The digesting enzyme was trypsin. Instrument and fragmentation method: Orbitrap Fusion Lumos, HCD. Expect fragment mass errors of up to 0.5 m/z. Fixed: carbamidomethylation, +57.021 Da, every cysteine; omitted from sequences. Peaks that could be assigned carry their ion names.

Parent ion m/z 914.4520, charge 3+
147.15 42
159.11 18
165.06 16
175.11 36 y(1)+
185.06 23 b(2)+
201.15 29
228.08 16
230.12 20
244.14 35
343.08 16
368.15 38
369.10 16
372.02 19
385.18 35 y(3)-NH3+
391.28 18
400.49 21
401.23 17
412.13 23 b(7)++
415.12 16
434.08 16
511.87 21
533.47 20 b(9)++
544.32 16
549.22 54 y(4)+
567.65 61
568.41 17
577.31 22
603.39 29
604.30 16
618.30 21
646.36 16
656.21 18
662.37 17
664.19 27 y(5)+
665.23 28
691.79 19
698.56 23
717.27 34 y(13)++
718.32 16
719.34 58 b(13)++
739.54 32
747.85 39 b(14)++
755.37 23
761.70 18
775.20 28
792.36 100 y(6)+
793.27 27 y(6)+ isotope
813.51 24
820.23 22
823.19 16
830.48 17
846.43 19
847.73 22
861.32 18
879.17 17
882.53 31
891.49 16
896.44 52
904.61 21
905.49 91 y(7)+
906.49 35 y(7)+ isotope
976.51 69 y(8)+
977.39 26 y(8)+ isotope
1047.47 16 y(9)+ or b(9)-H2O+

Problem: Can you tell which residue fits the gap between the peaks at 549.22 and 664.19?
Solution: Gap: 114.97 | Match: aspartate (D) | Residue mass: 115.03

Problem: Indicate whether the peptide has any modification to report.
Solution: The answer is no.

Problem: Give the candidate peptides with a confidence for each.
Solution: IANCNLHNQSVGEGISAAIQDFQVR
How sure: secure, 99%
Could also be: nothing close

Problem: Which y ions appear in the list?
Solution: y1, y4, y5, y6, y7, y8 and y13.

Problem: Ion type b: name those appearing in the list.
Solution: b2, b7, b9, b13 and b14.

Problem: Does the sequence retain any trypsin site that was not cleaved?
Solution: None present.